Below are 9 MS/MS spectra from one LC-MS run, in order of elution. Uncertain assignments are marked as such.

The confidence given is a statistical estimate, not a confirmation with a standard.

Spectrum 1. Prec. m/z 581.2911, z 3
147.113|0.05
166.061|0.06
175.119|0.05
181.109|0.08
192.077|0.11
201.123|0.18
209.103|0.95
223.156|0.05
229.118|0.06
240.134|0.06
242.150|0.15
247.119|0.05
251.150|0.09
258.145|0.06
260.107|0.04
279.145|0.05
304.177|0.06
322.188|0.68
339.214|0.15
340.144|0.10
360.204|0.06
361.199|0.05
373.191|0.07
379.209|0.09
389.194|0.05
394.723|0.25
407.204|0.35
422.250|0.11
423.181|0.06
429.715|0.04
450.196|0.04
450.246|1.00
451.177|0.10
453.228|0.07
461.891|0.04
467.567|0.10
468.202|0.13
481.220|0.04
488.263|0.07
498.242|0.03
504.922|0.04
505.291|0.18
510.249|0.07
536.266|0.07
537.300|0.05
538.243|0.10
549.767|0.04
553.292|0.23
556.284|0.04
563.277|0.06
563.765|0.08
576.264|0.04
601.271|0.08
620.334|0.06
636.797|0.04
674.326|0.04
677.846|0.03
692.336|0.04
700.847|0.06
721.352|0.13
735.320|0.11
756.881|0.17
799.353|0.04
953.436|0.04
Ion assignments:
- y1+ +R, 175.119
- y7++, 394.723
- y10++ +AHD, 556.284
- y11++ +K, 620.334
- y12++ +D, 677.846
- y14++ +AS, 756.881
- y14+++, 504.922
- b2+ +DI, 229.118
- b9+, 953.436
- a2+, 201.123
Suggested sequence: DIASDKAHDVRETAGR as its M+1 isotope
Match confidence: 90%
Matched intensity: 12%
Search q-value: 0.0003

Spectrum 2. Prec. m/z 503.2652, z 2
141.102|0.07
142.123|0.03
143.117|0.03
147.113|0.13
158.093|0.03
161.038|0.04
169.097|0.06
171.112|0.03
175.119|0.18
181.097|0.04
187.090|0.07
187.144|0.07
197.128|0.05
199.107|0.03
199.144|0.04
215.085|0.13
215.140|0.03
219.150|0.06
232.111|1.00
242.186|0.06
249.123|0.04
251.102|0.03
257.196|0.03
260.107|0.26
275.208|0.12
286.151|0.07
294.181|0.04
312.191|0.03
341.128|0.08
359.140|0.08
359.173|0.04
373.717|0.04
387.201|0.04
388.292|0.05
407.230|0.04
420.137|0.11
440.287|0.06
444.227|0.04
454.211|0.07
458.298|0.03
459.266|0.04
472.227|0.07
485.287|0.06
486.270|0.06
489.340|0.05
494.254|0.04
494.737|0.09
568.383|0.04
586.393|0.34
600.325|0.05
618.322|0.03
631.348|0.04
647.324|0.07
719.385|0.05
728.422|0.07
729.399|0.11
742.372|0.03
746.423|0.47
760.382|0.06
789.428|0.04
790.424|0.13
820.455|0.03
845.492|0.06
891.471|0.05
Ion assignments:
- y1+ +K, 147.113
- y2+ +K, 275.208
- y3+ +L, 388.292
- y4+ +T, 489.340
- y5+ +P, 586.393
- y6+ +C[Carbamidomethyl], 746.423
- y6++, 373.717
- y7+ +V, 845.492
- b2+ +C[Carbamidomethyl]V, 260.107
- b3+ +C[Carbamidomethyl], 420.137
- y2-H2O+, 257.196
- y5-H2O+, 568.383
- y6-NH3+, 729.399
- a2+, 232.111
- p-H2O++, 494.254
- internal PT-CO, 171.112
- internal PT-H2O, 181.097
- internal TL-CO, 187.144
- internal TL-H2O, 197.128
- internal PT, 199.107
- internal TL, 215.140
- internal LK, 242.186
- internal PTL-H2O, 294.181
- internal PTL, 312.191
- internal C[Carbamidomethyl]PT-H2O, 341.128
- internal C[Carbamidomethyl]PT, 359.140
- internal PTLK, 440.287
Suggested sequence: C[Carbamidomethyl]VC[Carbamidomethyl]PTLKK
Match confidence: 99%
Matched intensity: 62%
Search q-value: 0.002
Source protein: 2S seed storage protein 5 (SESA5, Q9FH31)
Species: Arabidopsis thaliana
Cleavage: one end was not made by the enzyme

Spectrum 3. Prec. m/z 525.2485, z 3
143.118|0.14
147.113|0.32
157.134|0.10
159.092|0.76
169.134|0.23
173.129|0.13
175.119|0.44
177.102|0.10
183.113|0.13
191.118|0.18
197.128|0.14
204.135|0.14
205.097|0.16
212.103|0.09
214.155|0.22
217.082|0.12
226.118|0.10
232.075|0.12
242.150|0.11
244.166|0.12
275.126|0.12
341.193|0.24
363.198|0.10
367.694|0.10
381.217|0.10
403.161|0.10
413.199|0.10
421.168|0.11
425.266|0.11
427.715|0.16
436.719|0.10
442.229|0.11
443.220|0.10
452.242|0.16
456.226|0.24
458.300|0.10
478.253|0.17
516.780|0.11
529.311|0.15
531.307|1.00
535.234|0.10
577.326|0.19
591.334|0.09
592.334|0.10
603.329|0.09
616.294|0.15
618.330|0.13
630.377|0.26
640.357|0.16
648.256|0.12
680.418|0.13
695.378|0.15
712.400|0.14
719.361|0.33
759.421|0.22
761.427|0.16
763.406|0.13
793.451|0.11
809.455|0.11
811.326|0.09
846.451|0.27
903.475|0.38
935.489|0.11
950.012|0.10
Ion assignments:
- y1+ +K, 147.113
- y2+ +G, 204.135
- y3+ +H, 341.193
- y4+ +H, 478.253
- y5+ +V, 577.326
- y6+ +W, 763.406
- b6+, 648.256
- b7+ +Y, 811.326
- b2-H2O+, 226.118
- immonium W, 159.092
Suggested sequence: KN[Deamidated]SMADYWVHHGK
Match confidence: 80%

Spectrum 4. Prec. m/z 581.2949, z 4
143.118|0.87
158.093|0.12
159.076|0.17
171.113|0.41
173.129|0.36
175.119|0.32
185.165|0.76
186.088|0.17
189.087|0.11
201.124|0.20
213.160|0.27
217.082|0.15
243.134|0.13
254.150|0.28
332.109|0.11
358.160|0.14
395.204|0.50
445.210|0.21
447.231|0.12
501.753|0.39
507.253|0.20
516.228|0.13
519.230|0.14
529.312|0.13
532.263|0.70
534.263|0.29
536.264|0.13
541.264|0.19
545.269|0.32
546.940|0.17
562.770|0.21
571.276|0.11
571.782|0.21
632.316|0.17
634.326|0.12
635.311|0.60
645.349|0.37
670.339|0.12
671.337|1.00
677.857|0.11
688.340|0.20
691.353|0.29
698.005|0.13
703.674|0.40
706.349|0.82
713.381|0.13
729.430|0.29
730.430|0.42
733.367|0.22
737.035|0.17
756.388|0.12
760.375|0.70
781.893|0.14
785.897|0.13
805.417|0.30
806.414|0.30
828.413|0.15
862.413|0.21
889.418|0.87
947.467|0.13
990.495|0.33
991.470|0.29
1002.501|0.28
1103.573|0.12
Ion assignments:
- y1+ +R, 175.119
- y4+ +NAS, 447.231
- y5+ +S, 534.263
- y6+ +T, 635.311
- y7+ +A, 706.349
- y8+ +V, 805.417
- y10+ +GQ, 990.495
- y11+ +L, 1103.573
- y15++, 781.893
- y20+++, 703.674
- b2+ +IV, 213.160
- y1-NH3+, 158.093
- y7-H2O+, 688.340
- a2+, 185.165
- internal TDD, 332.109
- y8+ 13C, 806.414
Suggested sequence: IVTDDSKESDKLGQVATSNASR as its M+1 isotope
Match confidence: 90%
Matched intensity: 28%
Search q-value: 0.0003

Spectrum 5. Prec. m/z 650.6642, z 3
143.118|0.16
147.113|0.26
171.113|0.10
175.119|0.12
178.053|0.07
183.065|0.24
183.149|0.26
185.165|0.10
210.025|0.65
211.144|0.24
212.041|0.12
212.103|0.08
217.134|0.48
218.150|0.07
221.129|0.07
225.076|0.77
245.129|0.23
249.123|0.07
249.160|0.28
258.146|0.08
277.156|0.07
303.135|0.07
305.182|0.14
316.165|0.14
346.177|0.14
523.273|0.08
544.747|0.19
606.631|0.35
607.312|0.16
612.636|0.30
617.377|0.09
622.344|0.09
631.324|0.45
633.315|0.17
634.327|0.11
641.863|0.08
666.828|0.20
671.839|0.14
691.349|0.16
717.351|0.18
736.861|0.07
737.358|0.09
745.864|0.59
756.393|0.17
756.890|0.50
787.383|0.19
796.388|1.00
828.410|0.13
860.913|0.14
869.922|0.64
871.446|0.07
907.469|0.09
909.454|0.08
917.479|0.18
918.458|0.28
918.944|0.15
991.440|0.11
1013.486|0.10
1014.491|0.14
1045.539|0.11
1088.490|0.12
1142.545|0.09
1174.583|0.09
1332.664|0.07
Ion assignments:
- y1+ +K, 147.113
- y2+ +A, 218.150
- y3+ +S, 305.182
- y6+ +RGV, 617.377
- y9+ +GQD, 917.479
- y10+ +Q, 1045.539
- y10++, 523.273
- y11+ +E, 1174.583
- y13++ +GT, 666.828
- y14++ +T, 717.351
- y15++ +G, 745.864
- y16++ +T, 796.388
- y17++ +F, 869.922
- y18+++ +P, 612.636
- b2+ +LP, 211.144
- y15-H2O++, 736.861
- y16-H2O++, 787.383
- y17-H2O++, 860.913
- b10-H2O+, 1014.491
- a2+, 183.149
- internal PF-CO, 217.134
- internal FT-CO, 221.129
- internal PF, 245.129
- internal FT, 249.123
- internal VSA, 258.146
- internal PFT, 346.177
- y15-H2O++ 13C, 737.358
Suggested sequence: LPFTGTGTEQGQDRGVSAK as its M+1 isotope
Match confidence: 99%
Matched intensity: 47%
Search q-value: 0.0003

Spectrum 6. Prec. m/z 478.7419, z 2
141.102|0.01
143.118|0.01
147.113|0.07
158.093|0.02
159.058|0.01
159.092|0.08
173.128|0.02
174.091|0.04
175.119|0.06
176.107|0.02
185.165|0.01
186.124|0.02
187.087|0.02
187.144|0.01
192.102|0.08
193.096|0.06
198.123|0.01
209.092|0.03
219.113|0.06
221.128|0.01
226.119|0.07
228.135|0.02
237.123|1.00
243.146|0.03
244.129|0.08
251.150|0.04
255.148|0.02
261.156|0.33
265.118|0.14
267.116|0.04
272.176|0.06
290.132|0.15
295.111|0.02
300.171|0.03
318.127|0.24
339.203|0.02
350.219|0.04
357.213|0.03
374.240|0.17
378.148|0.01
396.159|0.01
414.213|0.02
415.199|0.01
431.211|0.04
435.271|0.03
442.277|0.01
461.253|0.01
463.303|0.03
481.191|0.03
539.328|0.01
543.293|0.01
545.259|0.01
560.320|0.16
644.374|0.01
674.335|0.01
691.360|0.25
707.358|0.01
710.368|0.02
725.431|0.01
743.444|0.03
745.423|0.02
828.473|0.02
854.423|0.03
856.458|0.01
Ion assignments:
- y1+ +K, 147.113
- y2+ +N, 261.156
- y3+ +I, 374.240
- y4+ +W, 560.320
- y5+ +M, 691.360
- y6+ +Y, 854.423
- b2+ +TY, 265.118
- b3+ +M, 396.159
- y2-H2O+, 243.146
- y2-NH3+, 244.129
- y3-NH3+, 357.213
- y4-NH3+, 543.293
- y5-NH3+, 674.335
- b3-H2O+, 378.148
- a2+, 237.123
- internal IN, 228.135
- internal YM-CO, 267.116
- internal WI-CO, 272.176
- internal MW-CO, 290.132
- internal YM, 295.111
- internal WI, 300.171
- internal MW, 318.127
- internal WIN, 414.213
- internal MWI, 431.211
- internal YMW, 481.191
- immonium W, 159.092
Suggested sequence: TYMWINK as its M+1 isotope
Match confidence: 99%
Matched intensity: 76%
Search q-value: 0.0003

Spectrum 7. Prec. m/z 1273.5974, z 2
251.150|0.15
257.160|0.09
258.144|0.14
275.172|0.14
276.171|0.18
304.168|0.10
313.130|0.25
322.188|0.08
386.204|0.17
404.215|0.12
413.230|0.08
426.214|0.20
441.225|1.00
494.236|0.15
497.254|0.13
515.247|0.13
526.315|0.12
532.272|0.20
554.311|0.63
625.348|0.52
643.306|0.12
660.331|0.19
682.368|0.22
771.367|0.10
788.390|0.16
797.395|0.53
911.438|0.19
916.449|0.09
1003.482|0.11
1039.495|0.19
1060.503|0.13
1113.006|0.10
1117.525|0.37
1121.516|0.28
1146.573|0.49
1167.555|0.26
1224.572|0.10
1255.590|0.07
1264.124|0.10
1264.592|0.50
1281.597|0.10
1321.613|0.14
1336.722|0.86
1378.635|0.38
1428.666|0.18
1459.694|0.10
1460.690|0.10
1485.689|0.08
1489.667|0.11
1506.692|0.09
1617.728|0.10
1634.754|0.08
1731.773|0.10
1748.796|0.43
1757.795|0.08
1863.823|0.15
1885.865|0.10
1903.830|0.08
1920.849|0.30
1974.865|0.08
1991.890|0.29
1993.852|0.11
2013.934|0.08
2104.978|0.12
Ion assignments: no ion series assigned
Suggested sequence: not identified

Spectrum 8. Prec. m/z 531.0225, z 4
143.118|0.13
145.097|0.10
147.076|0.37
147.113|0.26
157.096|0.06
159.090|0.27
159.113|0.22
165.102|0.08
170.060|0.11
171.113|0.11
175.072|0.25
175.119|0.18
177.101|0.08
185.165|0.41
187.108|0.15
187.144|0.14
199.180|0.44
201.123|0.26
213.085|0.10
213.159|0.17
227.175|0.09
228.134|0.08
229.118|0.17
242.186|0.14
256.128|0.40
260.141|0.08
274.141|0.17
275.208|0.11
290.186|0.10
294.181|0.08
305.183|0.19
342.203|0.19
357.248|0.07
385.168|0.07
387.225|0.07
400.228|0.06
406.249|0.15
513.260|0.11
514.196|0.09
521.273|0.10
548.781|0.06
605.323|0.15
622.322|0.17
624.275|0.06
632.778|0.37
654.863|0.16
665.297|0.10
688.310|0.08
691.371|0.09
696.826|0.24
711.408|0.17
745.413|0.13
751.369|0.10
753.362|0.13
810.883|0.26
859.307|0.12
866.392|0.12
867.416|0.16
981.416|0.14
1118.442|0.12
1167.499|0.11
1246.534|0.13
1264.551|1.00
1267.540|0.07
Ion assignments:
- y1+ +K, 147.113
- y2+ +K, 275.208
- y3+ +M, 406.249
- y4+ +D, 521.273
- y5+ +T, 622.322
- y6+ +E, 751.369
- y7+ +D, 866.392
- y8+ +D, 981.416
- y9+ +W, 1167.499
- y10+ +P, 1264.551
- y10++, 632.778
- y11++ +K, 696.826
- y12++ +I, 753.362
- y13++ +D, 810.883
- y14++ +I, 867.416
- b2+ +SS, 175.072
- b3+ +V, 274.141
- b4+ +L, 387.225
- y10-H2O+, 1246.534
- y11-NH3++, 688.310
- b3-H2O+, 256.128
- a2+, 147.076
- internal SV-CO, 159.113
- internal VL-CO, 185.165
- internal SV, 187.108
- internal LI-CO, 199.180
- internal ID-CO, 201.123
- internal VL, 213.159
- internal LI, 227.175
- internal ID, 229.118
- internal IK, 242.186
- internal MK, 260.141
- internal LID, 342.203
- internal PWDD, 514.196
- immonium W, 159.090
Suggested sequence: SSVLIDIKPWDDETDMKK as its M+1 isotope
Match confidence: 85%
Close rivals: SSVLLEVKPWDDETDMKK as its M+1 isotope (prob. 10%)
Matched intensity: 71%
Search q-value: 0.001

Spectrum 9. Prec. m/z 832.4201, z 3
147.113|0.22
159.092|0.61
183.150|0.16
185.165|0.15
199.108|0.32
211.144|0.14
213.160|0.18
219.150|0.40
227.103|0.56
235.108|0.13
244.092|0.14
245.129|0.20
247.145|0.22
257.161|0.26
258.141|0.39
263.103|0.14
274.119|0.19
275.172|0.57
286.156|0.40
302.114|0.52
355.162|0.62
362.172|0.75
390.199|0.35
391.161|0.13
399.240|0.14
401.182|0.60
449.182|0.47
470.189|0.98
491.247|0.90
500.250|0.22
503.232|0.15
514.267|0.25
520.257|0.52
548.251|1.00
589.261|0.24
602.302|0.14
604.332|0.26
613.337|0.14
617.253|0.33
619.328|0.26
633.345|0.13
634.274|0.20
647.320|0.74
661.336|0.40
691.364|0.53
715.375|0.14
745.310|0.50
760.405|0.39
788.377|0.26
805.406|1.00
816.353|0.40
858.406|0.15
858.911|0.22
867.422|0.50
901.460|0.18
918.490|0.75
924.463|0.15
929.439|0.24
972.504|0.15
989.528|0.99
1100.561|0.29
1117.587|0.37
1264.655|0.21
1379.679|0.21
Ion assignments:
- y1+ +K, 147.113
- y2+ +Q, 275.172
- y3+ +D, 390.199
- y4+ +T, 491.247
- y5+ +I, 604.332
- y6+ +S, 691.364
- y7+ +N, 805.406
- y8+ +L, 918.490
- y9+ +A, 989.528
- y10+ +Q, 1117.587
- y11+ +F, 1264.655
- y12+ +D, 1379.679
- y15++ +PEQ, 867.422
- b2+ +VF, 247.145
- b3+ +D, 362.172
- b4+ +W, 548.251
- b5+ +V, 647.320
- b6+ +I, 760.405
- y2-H2O+, 257.161
- y7-NH3+, 788.377
- y8-NH3+, 901.460
- y9-NH3+, 972.504
- y10-NH3+, 1100.561
- y15-NH3++, 858.911
- a2+, 219.150
- a4+, 520.257
- a5+, 619.328
- internal IP-CO, 183.150
- internal VI-CO, 185.165
- internal PE-CO, 199.108
- internal IP, 211.144
- internal VI, 213.160
- internal PE, 227.103
- internal FD-CO, 235.108
- internal QD, 244.092
- internal FD, 263.103
- internal DW-CO, 274.119
- internal WV, 286.156
- internal DW, 302.114
- internal PEQ, 355.162
- internal QDF, 391.161
- internal WVI, 399.240
- internal DWV, 401.182
- internal FDW, 449.182
- internal PEQD, 470.189
- internal DWVI, 514.267
- internal PEQDF, 617.253
- immonium W, 159.092
Suggested sequence: VFDWVIPEQDFQALNSITDQK as its M+2 isotope
Match confidence: 99%
Matched intensity: 84%
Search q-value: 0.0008

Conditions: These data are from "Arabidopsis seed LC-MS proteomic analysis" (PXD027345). In terms of species, the sample is from Arabidopsis thaliana. Freeze-dried seeds extracted in Tris/sucrose/KCl/MgCl2 buffer with cycloheximide and chloramphenicol; chloroform/methanol precipitation; tryptic digest; Oasis HLB SPE cleanup; nanoAcquity 2-D UPLC coupled to Q Exactive HF. Recorded for this sample: strain: Columbia-0; material: germinating seeds; genotype: wild type; extract: total protein, chloroform/methanol precipitation, tryptic digest. For digestion, trypsin was used. Instrument: Q Exactive HF, HCD.